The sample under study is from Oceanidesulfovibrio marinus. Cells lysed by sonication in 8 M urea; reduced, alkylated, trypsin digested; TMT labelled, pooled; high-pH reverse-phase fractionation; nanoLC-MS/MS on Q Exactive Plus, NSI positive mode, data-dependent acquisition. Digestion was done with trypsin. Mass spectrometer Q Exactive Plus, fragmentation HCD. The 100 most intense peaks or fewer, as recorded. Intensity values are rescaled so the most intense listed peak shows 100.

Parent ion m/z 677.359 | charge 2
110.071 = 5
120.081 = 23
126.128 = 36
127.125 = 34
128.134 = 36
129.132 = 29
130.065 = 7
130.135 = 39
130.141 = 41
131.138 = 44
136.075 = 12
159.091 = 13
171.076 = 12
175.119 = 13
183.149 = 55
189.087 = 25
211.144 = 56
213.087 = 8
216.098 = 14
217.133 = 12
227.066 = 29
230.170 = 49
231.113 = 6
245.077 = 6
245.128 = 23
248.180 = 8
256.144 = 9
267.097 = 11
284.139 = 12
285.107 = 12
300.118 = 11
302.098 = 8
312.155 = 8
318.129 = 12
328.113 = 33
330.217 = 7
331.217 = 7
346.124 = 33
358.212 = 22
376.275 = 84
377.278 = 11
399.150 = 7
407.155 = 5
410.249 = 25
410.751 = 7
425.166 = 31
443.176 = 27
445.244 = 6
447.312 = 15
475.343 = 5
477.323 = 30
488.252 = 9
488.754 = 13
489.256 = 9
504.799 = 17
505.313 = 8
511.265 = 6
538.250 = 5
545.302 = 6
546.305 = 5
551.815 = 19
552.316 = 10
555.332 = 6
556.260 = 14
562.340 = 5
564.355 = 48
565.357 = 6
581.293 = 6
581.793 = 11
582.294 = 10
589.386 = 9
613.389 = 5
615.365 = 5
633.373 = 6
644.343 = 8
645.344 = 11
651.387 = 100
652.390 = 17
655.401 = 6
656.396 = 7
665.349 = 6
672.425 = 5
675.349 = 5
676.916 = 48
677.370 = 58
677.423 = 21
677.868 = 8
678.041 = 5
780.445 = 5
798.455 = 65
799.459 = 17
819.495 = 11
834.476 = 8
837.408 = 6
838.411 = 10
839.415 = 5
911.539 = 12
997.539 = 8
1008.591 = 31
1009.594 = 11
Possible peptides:
  [+42.0106]-SDTPLFSSTK[+229.1629] (99%)
Chemical formula: C57[13C]4H97N12[15N]O21 | Share of listed intensity explained: 64% | Bond coverage: 8 of 9 | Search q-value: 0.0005 | Precursor neutral mass: 1352.703 Da
Peak assignments:
F immonium 120.081
reporter 126.128
reporter 127.125
reporter 128.134
reporter 129.132
reporter 130.135
reporter 130.141
reporter 131.138
internal ST-H2O 171.076
internal PL-CO 183.149
internal ST 189.087
internal PL 211.144
b2-H2O 227.066
cleaved tag 230.170
b2 245.077
a3 318.129
b3-H2O 328.113
b3 346.124
internal PLF 358.212
y1 376.275
y1 13C 377.278
b4-H2O 425.166
b4 443.176
internal PLFS 445.244
y2 477.323
y7 2+ 504.799
b5-H2O 538.250
b5 556.260
y3 564.355
y3 13C 565.357
y4-H2O 633.373
y4 651.387
y4 13C 652.390
y5-H2O 780.445
y5 798.455
y5 13C 799.459
y6 911.539
y7 1008.591
y7 13C 1009.594